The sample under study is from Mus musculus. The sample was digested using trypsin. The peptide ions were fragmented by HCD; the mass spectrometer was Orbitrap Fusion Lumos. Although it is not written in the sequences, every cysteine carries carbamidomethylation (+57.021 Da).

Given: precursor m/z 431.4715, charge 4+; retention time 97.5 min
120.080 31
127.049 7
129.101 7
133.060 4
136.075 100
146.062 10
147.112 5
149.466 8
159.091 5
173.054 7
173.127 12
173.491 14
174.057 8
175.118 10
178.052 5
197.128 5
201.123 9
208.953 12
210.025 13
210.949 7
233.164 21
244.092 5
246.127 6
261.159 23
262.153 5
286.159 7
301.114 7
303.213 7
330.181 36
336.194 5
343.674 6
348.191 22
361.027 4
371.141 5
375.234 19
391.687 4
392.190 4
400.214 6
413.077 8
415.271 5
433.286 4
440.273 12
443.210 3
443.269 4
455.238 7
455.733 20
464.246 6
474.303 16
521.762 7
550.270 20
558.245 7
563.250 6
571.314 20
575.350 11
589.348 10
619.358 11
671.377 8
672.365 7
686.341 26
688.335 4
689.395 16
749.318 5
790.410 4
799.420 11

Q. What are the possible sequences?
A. FLSLYGDQLDMHRK, probability 0.99

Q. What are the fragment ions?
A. 120.080 F immonium | 129.101 y1-H2O | 136.075 Y immonium | 147.112 y1 | 173.054 GD internal | 173.127 LS-CO internal | 201.123 LS internal | 233.164 a2 | 244.092 DQ internal | 261.159 b2 | 286.159 y4 2+ | 301.114 GDQ internal | 303.213 y2 | 330.181 b3-H2O | 343.674 y5 2+ | 348.191 b3 | 400.214 y6 2+ | 440.273 y3 | 443.269 b4-H2O | 455.238 y7-H2O 2+ | 455.733 y7-NH3 2+ | 464.246 y7 2+ | 521.762 y8 2+ | 550.270 y9 2+ | 571.314 y4 | 686.341 y5 | 688.335 y11 2+ | 799.420 y6

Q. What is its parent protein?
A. Isochorismatase domain-containing protein 1 (Isoc1, Q91V64), residues 53 to 66.

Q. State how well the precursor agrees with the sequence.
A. The computed m/z is 431.4713; the error is therefore +0.6 ppm.

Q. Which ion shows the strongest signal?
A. The peak at m/z 136.075 comes from Y immonium, that is, the immonium ion of tyrosine.

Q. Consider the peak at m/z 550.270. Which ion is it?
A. Assignment for m/z 550.270: y9 2+, i.e. the last 9 residues (GDQLDMHRK), charge 2+.